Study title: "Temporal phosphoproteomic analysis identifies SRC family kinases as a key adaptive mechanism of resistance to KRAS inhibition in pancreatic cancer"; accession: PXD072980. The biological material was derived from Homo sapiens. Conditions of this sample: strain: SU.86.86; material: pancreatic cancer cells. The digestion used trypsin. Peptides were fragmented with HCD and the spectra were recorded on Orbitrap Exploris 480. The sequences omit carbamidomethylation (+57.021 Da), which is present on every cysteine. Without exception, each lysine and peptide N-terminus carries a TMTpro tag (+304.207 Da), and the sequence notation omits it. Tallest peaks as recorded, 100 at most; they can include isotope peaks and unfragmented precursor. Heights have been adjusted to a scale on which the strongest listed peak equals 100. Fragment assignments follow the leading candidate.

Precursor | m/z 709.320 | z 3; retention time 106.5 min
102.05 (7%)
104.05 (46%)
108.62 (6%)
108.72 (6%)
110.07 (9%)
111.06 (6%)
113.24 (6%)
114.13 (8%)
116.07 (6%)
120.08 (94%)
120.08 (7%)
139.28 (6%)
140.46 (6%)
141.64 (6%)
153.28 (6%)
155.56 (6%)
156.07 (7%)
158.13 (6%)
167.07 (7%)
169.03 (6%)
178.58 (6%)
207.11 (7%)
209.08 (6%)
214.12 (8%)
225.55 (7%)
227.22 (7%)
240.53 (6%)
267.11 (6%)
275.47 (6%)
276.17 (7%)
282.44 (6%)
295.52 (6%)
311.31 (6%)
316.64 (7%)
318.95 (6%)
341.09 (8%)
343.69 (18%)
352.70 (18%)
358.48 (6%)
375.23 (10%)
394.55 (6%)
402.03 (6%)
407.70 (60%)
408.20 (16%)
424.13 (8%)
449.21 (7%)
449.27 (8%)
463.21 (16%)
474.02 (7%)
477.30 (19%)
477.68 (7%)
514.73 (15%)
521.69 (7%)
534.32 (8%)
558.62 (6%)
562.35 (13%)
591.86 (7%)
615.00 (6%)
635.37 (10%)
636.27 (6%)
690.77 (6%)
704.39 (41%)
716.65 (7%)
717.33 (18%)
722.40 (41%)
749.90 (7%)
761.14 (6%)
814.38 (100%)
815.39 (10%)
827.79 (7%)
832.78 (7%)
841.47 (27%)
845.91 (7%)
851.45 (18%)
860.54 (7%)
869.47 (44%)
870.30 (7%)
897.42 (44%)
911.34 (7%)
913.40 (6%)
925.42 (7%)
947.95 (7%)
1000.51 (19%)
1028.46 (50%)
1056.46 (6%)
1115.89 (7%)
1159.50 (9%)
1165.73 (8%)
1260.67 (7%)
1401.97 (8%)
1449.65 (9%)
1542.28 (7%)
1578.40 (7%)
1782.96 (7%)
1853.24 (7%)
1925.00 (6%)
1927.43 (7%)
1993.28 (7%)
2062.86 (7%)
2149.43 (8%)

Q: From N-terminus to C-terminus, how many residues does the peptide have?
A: It contains 15 residues.

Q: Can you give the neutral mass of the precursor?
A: Result 2124.938 Da; calc: (m/z − 1.00728) × 3.

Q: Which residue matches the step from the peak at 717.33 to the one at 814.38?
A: Observed difference: 97.05. Matching residue: proline (P). Residue mass: 97.05.

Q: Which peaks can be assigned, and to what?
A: 276.17 [y2 +TR], 375.23 [y3 +V], 717.33 [y5 +Y[+79.9663]V], 814.38 [y6 +P], 407.70 [y6++], 477.30 [b2 +TA], 534.32 [b3 +G], 635.37 [b4 +T], 722.40 [b5 +S], 869.47 [b6 +F], 1000.51 [b7 +M], 897.42 [y7-H3PO4], 449.21 [y7-H3PO4++], 1028.46 [y8-H3PO4], 514.73 [y8-H3PO4++], 1159.50 [y9-H3PO4], 704.39 [b5-H2O], 851.45 [b6-H2O], 841.47 [a6], 341.09 [PY[+79.9663] internal], 104.05 [immonium M], 120.08 [immonium F], 408.20 [y6++ 13C], 815.39 [y6 13C]

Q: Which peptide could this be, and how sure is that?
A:
1. TAGTSFMMT[+79.9663]PY[+79.9663]VVTR	99%